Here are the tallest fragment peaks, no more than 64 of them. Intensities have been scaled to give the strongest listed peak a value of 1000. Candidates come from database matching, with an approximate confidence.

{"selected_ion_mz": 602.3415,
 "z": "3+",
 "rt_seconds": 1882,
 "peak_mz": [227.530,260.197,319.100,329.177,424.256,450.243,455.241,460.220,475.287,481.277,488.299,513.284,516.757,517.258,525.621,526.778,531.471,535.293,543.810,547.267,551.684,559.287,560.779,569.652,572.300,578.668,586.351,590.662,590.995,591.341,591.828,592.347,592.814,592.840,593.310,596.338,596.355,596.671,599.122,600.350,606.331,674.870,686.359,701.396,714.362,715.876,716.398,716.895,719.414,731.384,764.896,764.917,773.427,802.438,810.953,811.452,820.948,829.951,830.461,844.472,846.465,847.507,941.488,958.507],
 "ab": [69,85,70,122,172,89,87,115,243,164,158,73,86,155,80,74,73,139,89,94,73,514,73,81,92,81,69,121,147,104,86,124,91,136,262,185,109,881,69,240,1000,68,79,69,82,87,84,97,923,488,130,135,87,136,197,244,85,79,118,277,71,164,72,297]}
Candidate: ALFRENLNKLMTNLK, high, 99%
Formula: C80H137N23O22S | Precursor error: -0.1 ppm | Explained intensity: 68% | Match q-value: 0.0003 | Organism: Mus musculus
What each peak is: 260.197 -> y2; 424.256 -> y7(2+); 460.220 -> int. LMTN; 475.287 -> y4; 481.277 -> y8(2+); 488.299 -> b4; 535.293 -> b9-NH3(2+); 543.810 -> b9(2+); 547.267 -> int. FREN; 578.668 -> y14(3+); 591.341 -> b10-H2O(2+); 591.828 -> b10-NH3(2+); 596.338 -> precursor-H2O(3+); 596.671 -> precursor-NH3(3+); 600.350 -> b10(2+); 606.331 -> y5; 701.396 -> y6-H2O; 714.362 -> b6-NH3; 716.398 -> b12(2+); 716.895 -> b12(2+) iso1; 719.414 -> y6; 731.384 -> b6; 764.896 -> b13-NH3(2+); 773.427 -> b13(2+); 802.438 -> y13-NH3(2+); 810.953 -> y13(2+); 811.452 -> y13(2+) iso1; 820.948 -> b14-H2O(2+); 829.951 -> b14(2+); 844.472 -> b7; 847.507 -> y7; 941.488 -> b8-NH3; 958.507 -> b8

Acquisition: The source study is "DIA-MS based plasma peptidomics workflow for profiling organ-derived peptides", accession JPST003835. The biological material was derived from Mus musculus. Conditions of this sample: material: muscle; extract: endogenous peptide extract. Digestion: none; peptides measured without protease treatment. MS instrument: timsTOF HT.